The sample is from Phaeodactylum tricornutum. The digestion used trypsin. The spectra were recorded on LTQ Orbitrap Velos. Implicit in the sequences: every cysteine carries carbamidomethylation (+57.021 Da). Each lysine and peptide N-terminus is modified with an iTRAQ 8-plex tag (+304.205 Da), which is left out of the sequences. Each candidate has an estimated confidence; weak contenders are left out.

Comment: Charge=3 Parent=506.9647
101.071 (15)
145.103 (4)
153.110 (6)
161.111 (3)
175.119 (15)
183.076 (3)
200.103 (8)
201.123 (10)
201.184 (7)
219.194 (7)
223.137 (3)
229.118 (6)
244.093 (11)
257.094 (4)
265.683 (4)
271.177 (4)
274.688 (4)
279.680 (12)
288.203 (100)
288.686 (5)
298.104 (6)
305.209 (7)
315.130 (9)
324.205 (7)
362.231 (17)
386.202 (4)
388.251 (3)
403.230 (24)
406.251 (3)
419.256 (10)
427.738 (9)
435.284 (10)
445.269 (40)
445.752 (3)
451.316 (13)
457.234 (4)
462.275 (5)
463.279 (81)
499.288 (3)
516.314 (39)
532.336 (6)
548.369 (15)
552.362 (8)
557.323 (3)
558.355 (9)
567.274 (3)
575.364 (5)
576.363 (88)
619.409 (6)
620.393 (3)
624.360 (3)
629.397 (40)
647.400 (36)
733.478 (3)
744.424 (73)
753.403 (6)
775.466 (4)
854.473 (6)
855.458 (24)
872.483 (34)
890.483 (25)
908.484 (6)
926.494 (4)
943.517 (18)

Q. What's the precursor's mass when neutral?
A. Evaluating 3 × (m/z − 1.00728) gives 1517.872 Da.

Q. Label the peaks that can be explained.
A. [(175.119, "y(1)"), (288.203, "y(2)"), (403.230, "y(3)"), (516.314, "y(4)"), (629.397, "y(5)"), (744.424, "y(6)"), (872.483, "y(7)"), (943.517, "y(8)"), (362.231, "b(1)"), (463.279, "b(2)"), (576.363, "b(3)"), (647.400, "b(4)"), (775.466, "b(5)"), (890.483, "b(6)"), (271.177, "y(2)-NH3"), (386.202, "y(3)-NH3"), (499.288, "y(4)-NH3"), (854.473, "y(7)-H2O"), (855.458, "y(7)-NH3"), (427.738, "y(7)-H2O++"), (926.494, "y(8)-NH3"), (445.269, "b(2)-H2O"), (558.355, "b(3)-H2O"), (435.284, "a(2)"), (548.369, "a(3)"), (619.409, "a(4)"), (200.103, "internal AQ"), (201.123, "internal DL-CO"), (229.118, "internal DL"), (244.093, "internal QD"), (315.130, "internal AQD"), (101.071, "imm(Q)")]

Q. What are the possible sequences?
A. GTLAQDLLDLR, 0.99